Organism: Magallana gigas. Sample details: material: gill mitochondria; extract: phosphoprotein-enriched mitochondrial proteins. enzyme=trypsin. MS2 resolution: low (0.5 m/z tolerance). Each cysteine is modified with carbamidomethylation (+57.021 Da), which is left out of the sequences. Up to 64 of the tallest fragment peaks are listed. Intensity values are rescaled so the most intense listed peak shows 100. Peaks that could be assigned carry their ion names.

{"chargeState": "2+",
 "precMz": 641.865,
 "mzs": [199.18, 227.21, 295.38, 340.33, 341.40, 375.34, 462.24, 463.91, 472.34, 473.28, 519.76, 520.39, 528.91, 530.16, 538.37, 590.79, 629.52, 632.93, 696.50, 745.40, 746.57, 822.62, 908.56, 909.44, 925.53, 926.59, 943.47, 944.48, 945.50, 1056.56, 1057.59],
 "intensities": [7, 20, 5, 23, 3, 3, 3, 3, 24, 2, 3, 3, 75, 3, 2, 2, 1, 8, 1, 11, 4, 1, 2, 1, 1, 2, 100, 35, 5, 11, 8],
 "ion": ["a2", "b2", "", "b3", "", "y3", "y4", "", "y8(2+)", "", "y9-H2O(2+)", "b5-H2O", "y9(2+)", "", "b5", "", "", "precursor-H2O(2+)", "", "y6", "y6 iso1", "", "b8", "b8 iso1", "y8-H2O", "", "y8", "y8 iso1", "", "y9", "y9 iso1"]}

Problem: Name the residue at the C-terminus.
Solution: Lysine, i.e. K.

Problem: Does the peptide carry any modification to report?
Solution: No, there is none to report.

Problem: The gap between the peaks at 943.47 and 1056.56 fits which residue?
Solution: The interval measures 113.09 and matches leucine or isoleucine (L/I), residue mass 113.08.

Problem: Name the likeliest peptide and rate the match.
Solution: LLLPTPWSPMK (0.99)